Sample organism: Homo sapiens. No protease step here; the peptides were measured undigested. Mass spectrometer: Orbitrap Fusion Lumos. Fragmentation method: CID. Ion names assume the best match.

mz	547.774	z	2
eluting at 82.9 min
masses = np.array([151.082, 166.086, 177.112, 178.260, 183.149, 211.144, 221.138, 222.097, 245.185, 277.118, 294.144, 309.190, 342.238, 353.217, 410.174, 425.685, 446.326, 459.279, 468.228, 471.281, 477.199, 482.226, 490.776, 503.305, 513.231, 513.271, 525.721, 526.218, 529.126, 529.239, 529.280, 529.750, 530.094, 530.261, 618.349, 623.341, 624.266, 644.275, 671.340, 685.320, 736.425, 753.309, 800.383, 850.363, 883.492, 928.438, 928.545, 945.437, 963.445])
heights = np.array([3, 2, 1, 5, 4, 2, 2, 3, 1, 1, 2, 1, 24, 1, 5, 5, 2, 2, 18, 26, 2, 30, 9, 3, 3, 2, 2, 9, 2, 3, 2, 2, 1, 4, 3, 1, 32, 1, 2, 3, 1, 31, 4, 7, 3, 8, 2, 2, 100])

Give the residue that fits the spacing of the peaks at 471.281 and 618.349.
Peak-to-peak difference 147.068; matches phenylalanine (F), residue mass 147.068.

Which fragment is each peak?
245.19	y(2)+ +IL
342.24	y(3)+ +P
471.28	y(4)+ +E
618.35	y(5)+ +F
477.20	b(4)+
624.27	b(5)+ +F
753.31	b(6)+ +E
850.36	b(7)+ +P
963.45	b(8)+ +I
945.44	b(8)-H2O+
277.12	internal-FE

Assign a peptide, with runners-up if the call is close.
SPEYFEPIL - 99%
Looks chimeric with: LPFLKSLEF (2+, m/z 547.32): y(1)+ 166.09, b(2)+ 211.14, y(5)+ 623.34, y(6)+ 736.43, y(7)+ 883.49, b(8)+ 928.55